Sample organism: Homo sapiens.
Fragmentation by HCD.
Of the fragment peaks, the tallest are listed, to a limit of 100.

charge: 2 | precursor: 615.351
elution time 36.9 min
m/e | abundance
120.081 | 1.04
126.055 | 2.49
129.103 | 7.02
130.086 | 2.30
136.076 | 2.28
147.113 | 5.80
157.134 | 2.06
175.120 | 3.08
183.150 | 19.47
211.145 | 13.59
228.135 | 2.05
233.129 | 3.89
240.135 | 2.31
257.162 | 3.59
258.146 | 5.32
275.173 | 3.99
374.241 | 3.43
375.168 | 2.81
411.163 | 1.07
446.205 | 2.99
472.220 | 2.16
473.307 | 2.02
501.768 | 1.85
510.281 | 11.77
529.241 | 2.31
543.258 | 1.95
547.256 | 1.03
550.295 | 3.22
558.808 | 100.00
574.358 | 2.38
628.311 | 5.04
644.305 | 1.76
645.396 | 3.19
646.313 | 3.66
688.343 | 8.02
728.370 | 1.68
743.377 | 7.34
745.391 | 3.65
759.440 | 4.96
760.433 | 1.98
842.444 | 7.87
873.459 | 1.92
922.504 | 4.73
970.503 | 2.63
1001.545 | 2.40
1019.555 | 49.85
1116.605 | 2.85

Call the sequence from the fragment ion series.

With m/z 615.351 and charge 2+, the precursor has a neutral mass of 1228.687 Da.

From the C-terminus, the y series, with water plus one proton (19.018) as its origin:
y1 147.113: +128.095 = K
y2 275.173: +128.060 = Q
y3 374.241: +99.068 = V
y4 473.307: +99.066 = V
y5 574.358: +101.051 = T
y6 645.396: +71.038 = A
y7 759.440: +114.044 = N
y8 922.504: +163.064 = Y
y9 1019.555: +97.051 = P
y10 1116.605: +97.050 = P
MH+ minus the last y ion: 113.09 = L/I

Result: IPPYNATVVQK, 1228.682 Da (calculated). The ladders do not distinguish L from I.

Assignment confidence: confident, 99%
Assignments: 147.113 y1, 275.173 y2, 374.241 y3, 473.307 y4, 574.358 y5, 645.396 y6, 759.440 y7, 922.504 y8, 1019.555 y9, 510.281 y9(2+), 1116.605 y10, 558.808 y10(2+), 211.145 b2, 129.103 y1-H2O, 130.086 y1-NH3, 257.162 y2-H2O, 258.146 y2-NH3, 1001.545 y9-H2O, 501.768 y9-NH3(2+), 550.295 y10-NH3(2+), 183.150 a2, 228.135 int VQ, 375.168 int PYN, 446.205 int PYNA, 472.220 int PPYN, 543.258 int PPYNA, 547.256 int PYNAT, 644.305 int PPYNAT, 136.076 imm. Y